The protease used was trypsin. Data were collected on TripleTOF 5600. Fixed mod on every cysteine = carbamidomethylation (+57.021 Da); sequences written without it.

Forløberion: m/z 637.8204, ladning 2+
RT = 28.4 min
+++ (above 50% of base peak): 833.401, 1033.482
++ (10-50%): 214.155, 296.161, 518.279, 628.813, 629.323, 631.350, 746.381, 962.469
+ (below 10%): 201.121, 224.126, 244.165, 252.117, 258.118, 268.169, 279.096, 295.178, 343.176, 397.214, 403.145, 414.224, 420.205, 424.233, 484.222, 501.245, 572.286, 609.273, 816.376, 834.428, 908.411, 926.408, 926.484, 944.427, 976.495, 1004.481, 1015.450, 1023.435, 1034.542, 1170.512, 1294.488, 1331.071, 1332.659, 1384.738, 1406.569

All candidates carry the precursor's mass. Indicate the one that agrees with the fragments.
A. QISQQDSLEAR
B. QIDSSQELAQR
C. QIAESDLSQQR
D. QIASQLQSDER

Option C.

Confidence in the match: firm, 99%
Identified fragments:
201.121,internal LS
214.155,a2
295.178,b3-H2O
296.161,b3-NH3
403.145,internal AESD
501.245,y4-NH3
628.813,prec-H2O 2+
631.350,y5
746.381,y6
816.376,y7-NH3
833.401,y7
944.427,y8-H2O
962.469,y8
1033.482,y9